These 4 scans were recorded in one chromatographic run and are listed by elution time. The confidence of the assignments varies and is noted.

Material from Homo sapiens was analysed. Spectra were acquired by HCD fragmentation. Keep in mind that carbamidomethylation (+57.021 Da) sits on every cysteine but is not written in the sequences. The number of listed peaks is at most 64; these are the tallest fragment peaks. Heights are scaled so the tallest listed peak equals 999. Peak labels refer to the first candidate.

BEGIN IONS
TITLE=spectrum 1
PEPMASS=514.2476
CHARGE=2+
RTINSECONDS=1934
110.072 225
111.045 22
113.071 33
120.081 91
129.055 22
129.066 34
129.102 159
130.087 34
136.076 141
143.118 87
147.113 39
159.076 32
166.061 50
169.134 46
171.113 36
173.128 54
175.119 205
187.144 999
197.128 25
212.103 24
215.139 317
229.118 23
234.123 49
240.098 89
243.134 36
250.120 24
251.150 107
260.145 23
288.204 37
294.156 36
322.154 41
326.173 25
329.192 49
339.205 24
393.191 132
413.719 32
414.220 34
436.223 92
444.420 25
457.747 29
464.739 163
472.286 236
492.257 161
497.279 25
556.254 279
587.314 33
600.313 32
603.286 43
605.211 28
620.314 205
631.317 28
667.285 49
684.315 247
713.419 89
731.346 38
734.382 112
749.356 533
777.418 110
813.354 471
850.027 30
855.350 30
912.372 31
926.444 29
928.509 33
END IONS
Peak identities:
187.144: a2
749.356: y6-CH4SO
813.354: y6
215.139: b2
556.254: y4
684.315: y5
620.314: y5-CH4SO
175.119: y1
492.257: y4-CH4SO
136.076: imm(Y)
393.191: y3
329.192: y3-CH4SO
667.285: y5-NH3
322.154: y2
243.134: internal-LE
926.444: y7
197.128: b2-H2O
326.173: b3-H2O
Sequences that fit:
#1 TLEQYAM(ox)R, probability 0.99
Monoisotopic mass: 1026.4804 Da; Mass error: +0.2 ppm; Protein's organism: Homo sapiens

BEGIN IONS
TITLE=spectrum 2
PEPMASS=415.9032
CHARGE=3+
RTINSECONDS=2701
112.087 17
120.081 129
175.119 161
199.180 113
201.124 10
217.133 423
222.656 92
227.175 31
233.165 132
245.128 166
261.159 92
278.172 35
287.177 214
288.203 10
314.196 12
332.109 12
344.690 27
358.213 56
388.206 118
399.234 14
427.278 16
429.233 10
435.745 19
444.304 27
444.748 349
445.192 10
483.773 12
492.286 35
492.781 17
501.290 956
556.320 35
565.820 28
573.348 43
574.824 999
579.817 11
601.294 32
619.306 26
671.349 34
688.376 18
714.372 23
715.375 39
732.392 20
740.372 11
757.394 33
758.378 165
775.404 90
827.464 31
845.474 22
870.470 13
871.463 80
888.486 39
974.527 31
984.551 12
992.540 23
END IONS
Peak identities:
574.824: y9²⁺
501.290: y8²⁺
217.133: a2
444.748: y7²⁺
287.177: y4²⁺
245.128: b2
758.378: y6-NH3
175.119: y1
233.165: internal-FL-CO
120.081: imm(F)
388.206: y6²⁺
199.180: internal-LI-CO
222.656: y3²⁺
261.159: internal-FL
775.404: y6
871.463: y7-NH3
358.213: b3
573.348: y4
888.486: y7
492.286: y8-H2O²⁺
278.172: y4-H2O²⁺
556.320: y4-NH3
671.349: y5-NH3
757.394: y6-H2O
227.175: internal-LI
565.820: y9-H2O²⁺
444.304: y3
344.690: y5²⁺
435.745: y7-H2O²⁺
688.376: y5
112.087: imm(R-NH3)
492.781: y8-NH3²⁺
427.278: y3-NH3
399.234: internal-ELR
984.551: y8-NH3
332.109: internal-SDE
314.196: y2-NH3
445.192: internal-ISDE
201.124: internal-IS
429.233: internal-LISD
Sequences that fit:
#1 PFLISDELRR, probability 0.99
Monoisotopic mass: 1244.6877 Da; Mass error: +0.0 ppm; Protein's organism: Homo sapiens

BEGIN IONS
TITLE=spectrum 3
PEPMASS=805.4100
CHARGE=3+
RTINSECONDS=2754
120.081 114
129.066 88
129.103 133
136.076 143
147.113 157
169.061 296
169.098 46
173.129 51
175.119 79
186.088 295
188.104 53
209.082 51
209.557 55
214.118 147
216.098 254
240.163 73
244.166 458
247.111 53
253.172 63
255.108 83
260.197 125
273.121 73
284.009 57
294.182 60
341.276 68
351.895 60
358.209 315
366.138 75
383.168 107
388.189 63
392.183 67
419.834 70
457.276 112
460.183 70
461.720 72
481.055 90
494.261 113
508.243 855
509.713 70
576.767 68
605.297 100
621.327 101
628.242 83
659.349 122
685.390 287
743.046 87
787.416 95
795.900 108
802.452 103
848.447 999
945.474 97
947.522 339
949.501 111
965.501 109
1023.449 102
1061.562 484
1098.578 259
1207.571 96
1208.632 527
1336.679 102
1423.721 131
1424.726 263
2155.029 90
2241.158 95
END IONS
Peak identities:
848.447: y7
1208.632: y10
1061.562: y9
244.166: y2
947.522: y8
358.209: y3
186.088: internal-GQ
685.390: y6
216.098: internal-QS
147.113: y1
214.118: internal-NV
136.076: imm(Y)
129.103: y1-H2O
1423.721: y12
120.081: imm(F)
457.276: y4
795.900: y14-H2O²⁺
1336.679: y11
255.108: internal-GQS-H2O
273.121: internal-GQS
392.183: internal-VYE
188.104: internal-QS-CO
Sequences that fit:
#1 YRELSR(cit)GQSQFNVYEVVNPK, probability 0.35
#2 YRELSRGQSQFNVYEVVNPK picked at isotope +1, probability 0.25
#3 YRELSRGQ(deam)SQFNVYEVVNPK, probability 0.20
#4 YR(cit)ELSRGQSQFNVYEVVNPK, probability 0.10
Protein's organism: Homo sapiens

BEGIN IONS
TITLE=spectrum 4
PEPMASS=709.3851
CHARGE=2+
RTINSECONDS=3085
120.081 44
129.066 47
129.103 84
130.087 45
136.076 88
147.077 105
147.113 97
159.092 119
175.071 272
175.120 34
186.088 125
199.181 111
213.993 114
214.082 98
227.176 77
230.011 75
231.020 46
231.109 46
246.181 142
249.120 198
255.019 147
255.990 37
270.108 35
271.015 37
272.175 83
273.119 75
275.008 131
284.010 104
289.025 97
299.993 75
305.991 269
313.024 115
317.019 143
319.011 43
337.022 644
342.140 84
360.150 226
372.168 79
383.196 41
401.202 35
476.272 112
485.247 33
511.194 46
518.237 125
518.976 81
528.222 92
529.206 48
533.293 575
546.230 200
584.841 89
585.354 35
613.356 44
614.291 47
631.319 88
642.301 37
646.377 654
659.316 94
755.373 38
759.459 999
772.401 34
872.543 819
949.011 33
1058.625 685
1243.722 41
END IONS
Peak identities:
759.459: y7
872.543: y8
1058.625: y9
646.377: y6
533.293: y5
175.071: b2
360.150: b4
546.230: b5
246.181: y2
186.088: internal-GQ
518.237: a5
159.092: imm(W)
476.272: y4
199.181: internal-II-CO
147.077: a2
214.082: b3-H2O
147.113: y1
659.316: b6
528.222: b5-H2O
584.841: y10-H2O²⁺
631.319: a6
129.103: y1-H2O
342.140: b4-H2O
372.168: internal-GQW
227.176: internal-II
273.119: internal-SGQ
529.206: b5-NH3
130.087: y1-NH3
613.356: y11-H2O²⁺
755.373: b7-NH3
401.202: internal-LGTE
772.401: b7
485.247: internal-GQWI
Sequences that fit:
#1 SSGQWIILGTEVK, probability 0.99
Monoisotopic mass: 1416.7613 Da; Mass error: -4.0 ppm; Protein's organism: Homo sapiens